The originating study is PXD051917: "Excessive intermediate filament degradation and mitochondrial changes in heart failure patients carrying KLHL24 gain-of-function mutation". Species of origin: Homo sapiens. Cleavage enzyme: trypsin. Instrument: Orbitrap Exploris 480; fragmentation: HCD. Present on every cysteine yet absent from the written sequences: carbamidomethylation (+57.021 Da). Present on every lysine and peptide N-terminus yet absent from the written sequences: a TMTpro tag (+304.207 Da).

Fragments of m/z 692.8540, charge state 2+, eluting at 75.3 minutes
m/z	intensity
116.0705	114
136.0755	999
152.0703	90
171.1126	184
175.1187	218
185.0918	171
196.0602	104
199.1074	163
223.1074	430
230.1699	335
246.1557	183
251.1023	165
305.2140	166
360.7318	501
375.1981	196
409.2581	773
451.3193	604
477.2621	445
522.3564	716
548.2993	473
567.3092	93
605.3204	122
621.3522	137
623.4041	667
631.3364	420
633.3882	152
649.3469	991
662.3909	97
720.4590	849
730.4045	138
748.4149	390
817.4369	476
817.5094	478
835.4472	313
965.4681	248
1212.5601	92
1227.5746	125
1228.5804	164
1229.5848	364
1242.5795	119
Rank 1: DFLQSDEAR (0.90)
Modified residues: only the fixed ones | Calculated mass: 1383.6955 Da | Precursor mass error: -1.5 ppm | Protein match: E3 ubiquitin-protein ligase ZNF598 (ZNF598, Q86UK7) | Protein's organism: Homo sapiens | Stretches of unproven order: L3-D6
Marked peaks: [(175.1187, "y1"), (246.1557, "y2"), (305.2140, "whole tag"), (375.1981, "y3"), (567.3092, "b2"), (965.4681, "y8")]